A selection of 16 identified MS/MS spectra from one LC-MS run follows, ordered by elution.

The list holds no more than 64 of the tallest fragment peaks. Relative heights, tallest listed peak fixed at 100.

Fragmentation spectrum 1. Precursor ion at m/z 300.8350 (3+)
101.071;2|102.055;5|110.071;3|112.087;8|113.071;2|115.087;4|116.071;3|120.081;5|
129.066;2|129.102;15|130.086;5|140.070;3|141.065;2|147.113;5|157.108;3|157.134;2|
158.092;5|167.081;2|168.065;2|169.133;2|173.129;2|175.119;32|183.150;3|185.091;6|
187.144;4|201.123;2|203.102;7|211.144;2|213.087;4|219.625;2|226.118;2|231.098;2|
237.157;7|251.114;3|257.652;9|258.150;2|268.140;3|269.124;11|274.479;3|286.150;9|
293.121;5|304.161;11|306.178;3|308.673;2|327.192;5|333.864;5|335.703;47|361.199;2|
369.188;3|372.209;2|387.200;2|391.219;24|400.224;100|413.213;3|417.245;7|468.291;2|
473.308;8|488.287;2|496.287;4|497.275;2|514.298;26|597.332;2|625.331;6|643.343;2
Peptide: TERPLER
Assignment confidence: secure, 99%
PTMs: none | Formula: C37H65N13O13 | Intensity explained: 69% | Backbone bonds with an ion: 6 of 6
Matched peaks:
imm(E)	102.055
imm(R-NH3)	112.087
y1-H2O+	157.108
y1-NH3+	158.092
y1+	175.119
internal PL-CO	183.150
a2+	203.102
internal PL	211.144
b2-H2O+	213.087
b2+	231.098
y4++	257.652
y2-H2O+	286.150
y2+	304.161
y5-NH3++	327.192
y5++	335.703
b3-H2O+	369.188
b3+	387.200
y6-H2O++	391.219
y6++	400.224
y3+	417.245
y4-H2O+	496.287
y4-NH3+	497.275
y4+	514.298
b5+	597.332

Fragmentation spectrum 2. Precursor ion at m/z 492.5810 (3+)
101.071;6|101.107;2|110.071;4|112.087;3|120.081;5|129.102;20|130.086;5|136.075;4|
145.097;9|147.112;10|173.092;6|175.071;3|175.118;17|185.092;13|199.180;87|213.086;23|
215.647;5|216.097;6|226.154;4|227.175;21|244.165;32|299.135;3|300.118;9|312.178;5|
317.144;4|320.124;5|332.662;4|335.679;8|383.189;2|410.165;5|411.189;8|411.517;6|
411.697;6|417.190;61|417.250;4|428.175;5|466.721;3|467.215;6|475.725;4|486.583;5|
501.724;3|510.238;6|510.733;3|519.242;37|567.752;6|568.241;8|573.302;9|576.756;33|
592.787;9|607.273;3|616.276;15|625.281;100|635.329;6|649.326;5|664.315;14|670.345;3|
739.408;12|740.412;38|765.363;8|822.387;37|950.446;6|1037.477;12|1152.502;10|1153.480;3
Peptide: LIPDSQGTSC[Carbamidomethyl]NKR
Assignment confidence: secure, 99%
PTMs: carbamidomethylation on C10 | Formula: C59H102N20O22S | Intensity explained: 70% | Backbone bonds with an ion: 8 of 12 | Species: Marchantia polymorpha
Matched peaks:
imm(Q)	101.071
imm(K)	101.107
imm(R-NH3)	112.087
y1+	175.118
internal PD-CO	185.092
a2+	199.180
internal PD	213.086
internal SQ	216.097
b2+	227.175
internal PDS	300.118
y5++	332.662
y6++	383.189
y7++	411.697
y11+++	417.190
internal PDSQ	428.175
y8-H2O++	466.721
y8-NH3++	467.215
y8++	475.725
y9-H2O++	510.238
y9-NH3++	510.733
y9++	519.242
y10-H2O++	567.752
y10-NH3++	568.241
y10++	576.756
y11-H2O++	616.276
y11++	625.281
y5+	664.315
y6+	765.363
y7+	822.387
y8+	950.446
y9+	1037.477
y10+	1152.502

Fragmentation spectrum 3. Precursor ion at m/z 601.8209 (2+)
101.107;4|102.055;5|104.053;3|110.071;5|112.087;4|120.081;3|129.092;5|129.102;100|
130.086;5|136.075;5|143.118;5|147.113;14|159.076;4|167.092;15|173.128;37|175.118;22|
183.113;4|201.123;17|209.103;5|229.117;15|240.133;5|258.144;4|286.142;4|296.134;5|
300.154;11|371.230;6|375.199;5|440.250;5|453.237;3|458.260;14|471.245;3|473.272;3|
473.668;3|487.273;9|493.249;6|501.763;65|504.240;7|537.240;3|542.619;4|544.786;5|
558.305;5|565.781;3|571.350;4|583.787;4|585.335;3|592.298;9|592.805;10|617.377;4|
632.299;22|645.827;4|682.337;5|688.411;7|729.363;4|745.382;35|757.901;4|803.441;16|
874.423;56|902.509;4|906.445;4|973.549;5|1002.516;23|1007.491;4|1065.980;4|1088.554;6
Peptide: SLKEIQEAER
Assignment confidence: secure, 99%
PTMs: none | Formula: C50H87N15O19 | Intensity explained: 51% | Backbone bonds with an ion: 8 of 9 | Species: Marchantia polymorpha
Matched peaks:
imm(K)	101.107
imm(E)	102.055
imm(R-NH3)	112.087
a2+	173.128
y1+	175.118
b2-H2O+	183.113
b2+	201.123
internal KE-H2O	240.133
internal KE	258.144
internal LKE	371.230
y3+	375.199
b4-H2O+	440.250
b4+	458.260
y8-NH3++	493.249
y8++	501.763
y4+	504.240
y9++	558.305
y5+	632.299
y6+	745.382
y7+	874.423
y8+	1002.516

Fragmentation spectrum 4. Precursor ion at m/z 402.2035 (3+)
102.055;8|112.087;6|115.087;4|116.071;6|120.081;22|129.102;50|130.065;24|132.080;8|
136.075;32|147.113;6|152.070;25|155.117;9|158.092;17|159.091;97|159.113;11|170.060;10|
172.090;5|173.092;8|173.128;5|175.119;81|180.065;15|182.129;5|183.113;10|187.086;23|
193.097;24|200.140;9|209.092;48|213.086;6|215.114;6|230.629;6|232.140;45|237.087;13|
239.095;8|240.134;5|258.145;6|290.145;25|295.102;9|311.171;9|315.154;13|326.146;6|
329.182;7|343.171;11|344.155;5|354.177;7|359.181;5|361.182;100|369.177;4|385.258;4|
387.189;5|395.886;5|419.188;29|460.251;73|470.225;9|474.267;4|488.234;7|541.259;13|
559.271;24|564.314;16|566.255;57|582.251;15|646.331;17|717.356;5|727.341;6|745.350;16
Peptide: KEETAWVEGR
Assignment confidence: secure, 99%
PTMs: none | Formula: C52H81N15O18 | Intensity explained: 51% | Backbone bonds with an ion: 8 of 9
Matched peaks:
imm(E)	102.055
imm(R-NH3)	112.087
y1-NH3+	158.092
imm(W)	159.091
y3-H2O++	172.090
internal TA	173.092
y1+	175.119
y2-NH3+	215.114
y4++	230.629
y2+	232.140
b2-H2O+	240.134
b2+	258.145
y5-NH3++	315.154
y3-H2O+	343.171
y3-NH3+	344.155
y3+	361.182
b3-H2O+	369.177
b3+	387.189
y4+	460.251
b4-H2O+	470.225
b4+	488.234
b5-H2O+	541.259
b5+	559.271
y5+	646.331
a6+	717.356
b6-H2O+	727.341
b6+	745.350

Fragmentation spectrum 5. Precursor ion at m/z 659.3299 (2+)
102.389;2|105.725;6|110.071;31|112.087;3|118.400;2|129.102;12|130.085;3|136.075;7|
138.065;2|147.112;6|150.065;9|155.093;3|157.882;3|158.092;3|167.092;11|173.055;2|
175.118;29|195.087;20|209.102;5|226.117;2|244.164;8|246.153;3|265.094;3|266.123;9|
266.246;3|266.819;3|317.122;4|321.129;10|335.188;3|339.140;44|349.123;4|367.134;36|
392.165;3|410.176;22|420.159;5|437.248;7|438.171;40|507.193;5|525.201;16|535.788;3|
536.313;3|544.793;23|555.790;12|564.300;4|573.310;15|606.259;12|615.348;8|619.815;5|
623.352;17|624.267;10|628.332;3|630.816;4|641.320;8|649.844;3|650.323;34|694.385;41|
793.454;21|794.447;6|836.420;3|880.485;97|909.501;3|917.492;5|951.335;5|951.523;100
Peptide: GDGHASVASVYVR
Assignment confidence: secure, 99%
PTMs: none | Formula: C56H88N18O19 | Intensity explained: 82% | Backbone bonds with an ion: 11 of 12 | Species: Marchantia polymorpha
Matched peaks:
imm(H)	110.071
imm(R-NH3)	112.087
imm(Y)	136.075
y1-NH3+	158.092
internal GH-CO	167.092
b2+	173.055
y1+	175.118
internal GH	195.087
internal HA	209.102
internal GHA	266.123
a4+	339.140
b4-H2O+	349.123
b4+	367.134
a5+	410.176
b5-H2O+	420.159
y3+	437.248
b5+	438.171
b6-H2O+	507.193
b6+	525.201
y10-H2O++	535.788
y4+	536.313
y10++	544.793
y11-H2O++	564.300
y11++	573.310
b7-H2O+	606.259
y5+	623.352
b7+	624.267
y12++	630.816
prec-H2O++	650.323
y6+	694.385
y7+	793.454
y8+	880.485
y9+	951.523

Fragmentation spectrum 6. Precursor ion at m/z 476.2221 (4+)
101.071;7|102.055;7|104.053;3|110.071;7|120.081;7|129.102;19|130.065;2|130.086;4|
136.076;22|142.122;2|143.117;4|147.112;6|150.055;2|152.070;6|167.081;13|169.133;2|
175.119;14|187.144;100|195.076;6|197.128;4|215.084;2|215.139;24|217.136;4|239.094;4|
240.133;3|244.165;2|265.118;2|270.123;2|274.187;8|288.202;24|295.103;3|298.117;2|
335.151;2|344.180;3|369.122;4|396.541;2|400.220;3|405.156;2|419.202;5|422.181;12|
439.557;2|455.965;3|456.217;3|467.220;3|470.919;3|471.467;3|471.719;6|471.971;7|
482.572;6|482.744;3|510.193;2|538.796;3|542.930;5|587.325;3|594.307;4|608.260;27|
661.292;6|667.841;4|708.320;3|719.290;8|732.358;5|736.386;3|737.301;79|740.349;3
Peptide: QM[Oxidation]YEEEKPYREDLR
Assignment confidence: probable, 90%
PTMs: oxidation on M2 | Formula: C81H124N22O29S | Intensity explained: 20% | Backbone bonds with an ion: 6 of 13 | Species: Marchantia polymorpha
Matched peaks:
a1+	101.071
imm(E)	102.055
imm(M)	104.053
imm(Y)	136.076
y1+	175.119
y2+	288.202
prec-H2O++++	471.719
prec-NH3++++	471.971
y8++	538.796
y12+++	542.930
y9-H2O++	594.307
y10++	667.841
y11++	732.358

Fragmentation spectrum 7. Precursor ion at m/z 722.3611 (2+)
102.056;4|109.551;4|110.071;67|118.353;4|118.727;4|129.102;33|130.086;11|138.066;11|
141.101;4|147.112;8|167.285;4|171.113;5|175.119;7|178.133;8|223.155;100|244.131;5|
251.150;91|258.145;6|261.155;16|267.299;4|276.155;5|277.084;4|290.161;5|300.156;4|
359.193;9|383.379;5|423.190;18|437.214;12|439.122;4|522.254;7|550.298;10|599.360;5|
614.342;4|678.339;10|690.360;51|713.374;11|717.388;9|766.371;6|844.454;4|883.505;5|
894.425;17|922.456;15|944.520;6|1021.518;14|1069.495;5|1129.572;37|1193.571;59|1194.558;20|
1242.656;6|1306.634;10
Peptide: HIGELSEGVVM[Oxidation]EK
Assignment confidence: secure, 99%
PTMs: oxidation on M11 | Formula: C61H102N16O22S | Intensity explained: 79% | Backbone bonds with an ion: 8 of 12
Matched peaks:
imm(H)	110.071
y1-H2O+	129.102
y1-NH3+	130.086
y1+	147.112
internal IG	171.113
a2+	223.155
b2+	251.150
y2-H2O+	258.145
y2+	276.155
internal M[Oxidation]E	277.084
b3-H2O+	290.161
internal IGE	300.156
y3-CH4SO+	359.193
y3+	423.190
b4+	437.214
y4+	522.254
b5+	550.298
y6+	678.339
prec-CH4SO++	690.360
b7+	766.371
y8+	894.425
b9+	922.456
b10+	1021.518
y11-CH4SO+	1129.572
y11+	1193.571
y12-CH4SO+	1242.656

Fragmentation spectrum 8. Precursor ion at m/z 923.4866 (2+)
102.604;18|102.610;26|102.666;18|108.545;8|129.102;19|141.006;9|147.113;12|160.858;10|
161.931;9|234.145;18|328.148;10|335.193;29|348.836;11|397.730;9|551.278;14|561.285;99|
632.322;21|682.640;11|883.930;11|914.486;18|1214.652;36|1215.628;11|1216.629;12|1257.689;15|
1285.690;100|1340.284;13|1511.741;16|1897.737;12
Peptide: LVERPQNYTLAPETSK
Assignment confidence: probable, 90%
PTMs: none | Formula: C81H132N22O27 | Intensity explained: 64% | Backbone bonds with an ion: 5 of 15 | Species: Marchantia polymorpha
Matched peaks:
y1-H2O+	129.102
y1+	147.113
y2+	234.145
internal PET	328.148
y3+	335.193
y5+	561.285
y6+	632.322
prec-H2O++	914.486
b10+	1214.652
a11+	1257.689
b11+	1285.690

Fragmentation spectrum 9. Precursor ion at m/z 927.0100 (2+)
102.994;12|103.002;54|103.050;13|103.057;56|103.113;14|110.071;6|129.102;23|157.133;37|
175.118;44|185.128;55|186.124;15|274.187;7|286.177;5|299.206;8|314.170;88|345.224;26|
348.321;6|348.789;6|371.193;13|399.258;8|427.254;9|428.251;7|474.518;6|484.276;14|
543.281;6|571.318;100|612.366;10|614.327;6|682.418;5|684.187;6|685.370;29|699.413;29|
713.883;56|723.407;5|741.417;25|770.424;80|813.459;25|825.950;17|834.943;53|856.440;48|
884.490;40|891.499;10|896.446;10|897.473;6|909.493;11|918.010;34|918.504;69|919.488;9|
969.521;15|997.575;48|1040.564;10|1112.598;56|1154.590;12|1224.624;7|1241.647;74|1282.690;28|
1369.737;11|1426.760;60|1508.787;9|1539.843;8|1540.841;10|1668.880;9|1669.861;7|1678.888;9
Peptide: AIELGKEDLANKPEAVR
Assignment confidence: secure, 99%
PTMs: none | Formula: C80H137N23O27 | Intensity explained: 83% | Backbone bonds with an ion: 15 of 16 | Species: Marchantia polymorpha
Matched peaks:
a2+	157.133
y1+	175.118
b2+	185.128
internal GK	186.124
y2+	274.187
a3+	286.177
internal LGK	299.206
b3+	314.170
y3+	345.224
a4+	399.258
b4+	427.254
internal ELGK	428.251
b5+	484.276
y5+	571.318
b6+	612.366
y12++	685.370
y6+	699.413
y13++	713.883
b7-H2O+	723.407
b7+	741.417
y14++	770.424
y7+	813.459
y15-H2O++	825.950
y15++	834.943
b8+	856.440
y8+	884.490
y16++	891.499
prec-H2O++	918.010
prec-NH3++	918.504
b9+	969.521
y9+	997.575
b10+	1040.564
y10+	1112.598
b11+	1154.590
y11-NH3+	1224.624
y11+	1241.647
b12+	1282.690
y12+	1369.737
y13+	1426.760
b14+	1508.787
y14+	1539.843
y14+ isotope	1540.841
y15+	1668.880
b16+	1678.888

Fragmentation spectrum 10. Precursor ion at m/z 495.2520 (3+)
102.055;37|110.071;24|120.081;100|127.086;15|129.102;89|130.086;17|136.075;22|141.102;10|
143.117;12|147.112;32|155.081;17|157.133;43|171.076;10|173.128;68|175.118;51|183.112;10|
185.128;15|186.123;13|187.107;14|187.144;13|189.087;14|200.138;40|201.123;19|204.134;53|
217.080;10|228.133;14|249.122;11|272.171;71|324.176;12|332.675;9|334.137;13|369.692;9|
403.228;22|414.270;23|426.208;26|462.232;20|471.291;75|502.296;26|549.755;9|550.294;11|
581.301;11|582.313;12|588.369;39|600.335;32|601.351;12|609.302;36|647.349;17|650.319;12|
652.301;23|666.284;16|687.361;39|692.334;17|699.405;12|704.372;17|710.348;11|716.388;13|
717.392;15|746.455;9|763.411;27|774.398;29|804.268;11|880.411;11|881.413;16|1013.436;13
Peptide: KFEGFTSSEGPLGK
Assignment confidence: secure, 99%
PTMs: none | Formula: C67H102N16O22 | Intensity explained: 42% | Backbone bonds with an ion: 9 of 13
Matched peaks:
imm(E)	102.055
imm(F)	120.081
y1-H2O+	129.102
y1-NH3+	130.086
y1+	147.112
y2-H2O+	186.123
y2-NH3+	187.107
y2+	204.134
internal FEG	334.137
y4+	414.270
b4+	462.232
y5+	471.291
y6+	600.335
b5+	609.302
y7+	687.361
b6-H2O+	692.334
b6+	710.348
y8+	774.398

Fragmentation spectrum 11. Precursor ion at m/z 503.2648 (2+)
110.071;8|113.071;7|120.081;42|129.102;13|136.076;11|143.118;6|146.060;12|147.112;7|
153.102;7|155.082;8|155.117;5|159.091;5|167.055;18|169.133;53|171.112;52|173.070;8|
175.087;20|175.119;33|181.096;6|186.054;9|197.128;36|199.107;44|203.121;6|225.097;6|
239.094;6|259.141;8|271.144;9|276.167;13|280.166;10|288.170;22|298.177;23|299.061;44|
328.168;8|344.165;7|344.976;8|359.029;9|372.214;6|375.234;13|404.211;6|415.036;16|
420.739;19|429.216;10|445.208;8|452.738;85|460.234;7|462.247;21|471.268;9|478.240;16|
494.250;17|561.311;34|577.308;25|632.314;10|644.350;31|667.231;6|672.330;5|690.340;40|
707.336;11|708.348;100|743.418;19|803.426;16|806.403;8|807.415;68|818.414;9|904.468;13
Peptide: TPVM[Oxidation]VWTR
Assignment confidence: secure, 98%
PTMs: oxidation on M4 | Formula: C45H72N12O12S | Intensity explained: 62% | Backbone bonds with an ion: 7 of 7
Matched peaks:
imm(W)	159.091
internal PV-CO	169.133
a2+	171.112
y1+	175.119
b2-H2O+	181.096
internal PV	197.128
b2+	199.107
y2-NH3+	259.141
y2+	276.167
b3-H2O+	280.166
b3+	298.177
internal PVM[Oxidation]	344.165
y6-CH4SO++	372.214
y6++	404.211
y7-CH4SO++	420.739
b4+	445.208
y7++	452.738
y3+	462.247
prec-H2O++	494.250
y4+	561.311
y5-CH4SO+	644.350
y5-H2O+	690.340
y5+	708.348
y6-CH4SO+	743.418
y6+	807.415
y7+	904.468

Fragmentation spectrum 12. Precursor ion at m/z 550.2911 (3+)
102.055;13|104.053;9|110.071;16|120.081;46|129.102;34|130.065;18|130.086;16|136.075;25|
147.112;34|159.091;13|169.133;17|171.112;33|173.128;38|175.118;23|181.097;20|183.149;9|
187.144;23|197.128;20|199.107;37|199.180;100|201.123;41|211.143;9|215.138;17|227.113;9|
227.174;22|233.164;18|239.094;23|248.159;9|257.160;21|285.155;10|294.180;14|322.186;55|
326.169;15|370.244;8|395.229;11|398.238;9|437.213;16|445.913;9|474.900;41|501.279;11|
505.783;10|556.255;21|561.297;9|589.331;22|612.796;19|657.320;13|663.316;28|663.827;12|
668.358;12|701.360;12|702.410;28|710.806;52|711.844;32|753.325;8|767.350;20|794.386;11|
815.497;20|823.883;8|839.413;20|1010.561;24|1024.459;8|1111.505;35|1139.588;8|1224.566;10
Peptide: LIPTISTEHFDFTK
Assignment confidence: secure, 99%
PTMs: none | Formula: C77H117N17O23 | Intensity explained: 40% | Backbone bonds with an ion: 11 of 13
Matched peaks:
imm(E)	102.055
imm(H)	110.071
imm(F)	120.081
y1-H2O+	129.102
y1-NH3+	130.086
y1+	147.112
a2+	199.180
b2+	227.174
y2+	248.159
y3+	395.229
y12+++	474.900
y9++	556.255
b10-H2O++	561.297
y10++	612.796
y5+	657.320
y11++	663.316
b12++	701.360
y12++	711.844
y6+	794.386
y8+	1024.459
y9+	1111.505
b10+	1139.588
y10+	1224.566

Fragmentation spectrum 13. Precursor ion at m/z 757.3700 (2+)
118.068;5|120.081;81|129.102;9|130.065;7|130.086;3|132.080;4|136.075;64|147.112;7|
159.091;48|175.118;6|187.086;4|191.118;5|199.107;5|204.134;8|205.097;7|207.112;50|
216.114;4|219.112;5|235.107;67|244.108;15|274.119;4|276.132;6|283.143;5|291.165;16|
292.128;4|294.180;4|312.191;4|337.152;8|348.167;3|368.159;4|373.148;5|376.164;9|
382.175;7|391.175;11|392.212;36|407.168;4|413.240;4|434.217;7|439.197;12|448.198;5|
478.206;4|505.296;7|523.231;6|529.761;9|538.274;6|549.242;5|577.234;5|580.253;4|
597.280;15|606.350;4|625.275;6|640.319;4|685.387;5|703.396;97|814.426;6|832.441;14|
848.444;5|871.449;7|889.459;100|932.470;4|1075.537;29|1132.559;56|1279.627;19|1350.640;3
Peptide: YAFGWGEPTITSGK
Assignment confidence: secure, 99%
PTMs: none | Formula: C71H100N16O21 | Intensity explained: 88% | Backbone bonds with an ion: 11 of 13 | Species: Marchantia polymorpha
Matched peaks:
imm(F)	120.081
y1-H2O+	129.102
y1-NH3+	130.086
imm(Y)	136.075
y1+	147.112
imm(W)	159.091
internal AF-CO	191.118
internal PT	199.107
y2+	204.134
internal FG	205.097
a2+	207.112
internal GW-CO	216.114
internal AF	219.112
b2+	235.107
internal GW	244.108
internal AFG	276.132
y3+	291.165
internal PTI-H2O	294.180
internal PTI	312.191
internal WGE	373.148
b3+	382.175
internal FGW	391.175
y4+	392.212
internal PTIT	413.240
b4+	439.197
internal FGWG	448.198
y5+	505.296
y10-NH3++	529.761
y10++	538.274
a5+	597.280
b5+	625.275
y12++	640.319
y7-H2O+	685.387
y7+	703.396
y8-H2O+	814.426
y8+	832.441
y9-H2O+	871.449
y9+	889.459
y10+	1075.537
y11+	1132.559
y12+	1279.627

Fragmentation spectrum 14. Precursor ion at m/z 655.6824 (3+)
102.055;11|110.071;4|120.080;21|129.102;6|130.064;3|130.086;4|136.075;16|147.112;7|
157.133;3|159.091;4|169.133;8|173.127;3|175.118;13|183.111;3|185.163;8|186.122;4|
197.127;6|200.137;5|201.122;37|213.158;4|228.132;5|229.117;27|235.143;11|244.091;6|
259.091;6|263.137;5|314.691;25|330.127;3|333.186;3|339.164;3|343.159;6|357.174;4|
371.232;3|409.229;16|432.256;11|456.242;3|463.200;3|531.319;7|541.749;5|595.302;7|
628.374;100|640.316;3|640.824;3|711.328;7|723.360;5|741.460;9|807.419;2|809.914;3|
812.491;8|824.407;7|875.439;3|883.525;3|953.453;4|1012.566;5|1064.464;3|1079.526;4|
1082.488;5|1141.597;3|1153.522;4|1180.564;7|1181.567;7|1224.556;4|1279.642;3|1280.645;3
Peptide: VYETFAIEEAAIPVVTGR
Assignment confidence: secure, 99%
PTMs: none | Formula: C90H141N21O28 | Intensity explained: 66% | Backbone bonds with an ion: 12 of 17 | Species: Marchantia polymorpha
Matched peaks:
imm(E)	102.055
imm(F)	120.080
imm(Y)	136.075
internal PV-CO	169.133
internal VT-CO	173.127
y1+	175.118
internal VT-H2O	183.111
internal PV	197.127
internal VT	201.122
a2+	235.143
internal EE	259.091
b2+	263.137
y6++	314.691
internal EEA	330.127
y3+	333.186
y7++	371.232
y4+	432.256
y5+	531.319
y6+	628.374
b6+	711.328
y7+	741.460
y8+	812.491
b7+	824.407
y9+	883.525
b8+	953.453
y10+	1012.566
b9-H2O+	1064.464
b9+	1082.488
y11+	1141.597
b10+	1153.522
b11+	1224.556

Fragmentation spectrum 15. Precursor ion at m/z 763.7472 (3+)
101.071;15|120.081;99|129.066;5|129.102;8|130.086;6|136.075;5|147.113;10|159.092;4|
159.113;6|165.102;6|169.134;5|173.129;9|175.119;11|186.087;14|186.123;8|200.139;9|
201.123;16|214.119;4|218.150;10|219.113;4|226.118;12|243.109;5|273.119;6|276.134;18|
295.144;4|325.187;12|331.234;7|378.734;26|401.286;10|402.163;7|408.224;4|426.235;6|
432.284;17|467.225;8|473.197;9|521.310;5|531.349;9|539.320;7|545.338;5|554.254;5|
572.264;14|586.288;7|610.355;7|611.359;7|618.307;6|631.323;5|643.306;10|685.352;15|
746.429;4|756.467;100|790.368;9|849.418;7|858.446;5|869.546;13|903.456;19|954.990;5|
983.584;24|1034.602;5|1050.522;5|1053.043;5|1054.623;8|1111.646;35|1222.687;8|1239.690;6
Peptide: ISGQEAVAFFQGANLPQVTLAK
Assignment confidence: secure, 99%
PTMs: none | Formula: C104H165N27O31 | Intensity explained: 76% | Backbone bonds with an ion: 15 of 21
Matched peaks:
imm(Q)	101.071
imm(F)	120.081
internal GA	129.066
y1-H2O+	129.102
y1-NH3+	130.086
y1+	147.113
a2+	173.129
internal GQ	186.087
y2-H2O+	200.139
b2+	201.123
y2+	218.150
internal AF	219.113
internal PQ	226.118
internal GAN	243.109
internal SGQ	273.119
internal FQ	276.134
internal FF	295.144
internal NLP	325.187
y3+	331.234
y7++	378.734
internal SGQE	402.163
internal PQVT	426.235
y4+	432.284
y5+	531.349
internal PQVTL	539.320
b6+	586.288
internal PQVTLA	610.355
b7+	685.352
y7+	756.467
y8+	869.546
b9+	903.456
y9+	983.584
b10+	1050.522
y10+	1054.623
y11+	1111.646
y12-NH3+	1222.687

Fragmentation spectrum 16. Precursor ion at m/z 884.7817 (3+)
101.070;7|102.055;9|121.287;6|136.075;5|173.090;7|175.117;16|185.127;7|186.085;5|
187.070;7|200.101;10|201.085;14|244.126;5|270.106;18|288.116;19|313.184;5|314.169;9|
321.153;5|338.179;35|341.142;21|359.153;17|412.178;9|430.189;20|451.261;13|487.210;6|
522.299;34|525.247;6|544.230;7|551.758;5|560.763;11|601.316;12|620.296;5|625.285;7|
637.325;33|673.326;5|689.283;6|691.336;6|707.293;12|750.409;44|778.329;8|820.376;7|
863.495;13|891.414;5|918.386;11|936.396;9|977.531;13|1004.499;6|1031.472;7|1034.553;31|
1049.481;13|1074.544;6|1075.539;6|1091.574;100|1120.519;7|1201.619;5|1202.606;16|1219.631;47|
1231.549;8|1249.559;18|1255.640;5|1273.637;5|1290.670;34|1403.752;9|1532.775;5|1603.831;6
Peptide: ADTAAGGYASALAELAQGGNILDAIYR
Assignment confidence: secure, 99%
PTMs: none | Formula: C115H182N32O40 | Intensity explained: 91% | Backbone bonds with an ion: 24 of 26
Matched peaks:
imm(Q)	101.070
imm(E)	102.055
imm(Y)	136.075
internal TA	173.090
y1+	175.117
internal AL	185.127
internal QG	186.085
b2+	187.070
internal AQ	200.101
internal AE	201.085
internal TAA	244.126
b3-H2O+	270.106
b3+	288.116
internal LAQ	313.184
internal LAE	314.169
y2-NH3+	321.153
y2+	338.179
b4-H2O+	341.142
b4+	359.153
b5-H2O+	412.178
b5+	430.189
y3+	451.261
b6+	487.210
y4+	522.299
b7+	544.230
y11-H2O++	601.316
y5-NH3+	620.296
y5+	637.325
b8-H2O+	689.283
b8+	707.293
y6+	750.409
b9+	778.329
y7+	863.495
b11-H2O+	918.386
b11+	936.396
y8+	977.531
b12-H2O+	1031.472
y9+	1034.553
b12+	1049.481
y10-NH3+	1074.544
y10-NH3+ isotope	1075.539
y10+	1091.574
b13+	1120.519
y11-H2O+	1201.619
y11-NH3+	1202.606
y11+	1219.631
b14-H2O+	1231.549
b14+	1249.559
y12-NH3+	1273.637
y12+	1290.670
y13+	1403.752
y15+	1603.831

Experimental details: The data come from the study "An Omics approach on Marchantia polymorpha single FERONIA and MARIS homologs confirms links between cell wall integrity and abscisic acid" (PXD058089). Sample: Marchantia polymorpha. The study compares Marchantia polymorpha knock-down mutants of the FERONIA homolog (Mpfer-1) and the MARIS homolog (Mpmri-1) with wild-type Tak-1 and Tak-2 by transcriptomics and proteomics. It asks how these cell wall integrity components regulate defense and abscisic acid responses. Proteolysis was carried out with trypsin. Acquired on Q Exactive Plus with HCD.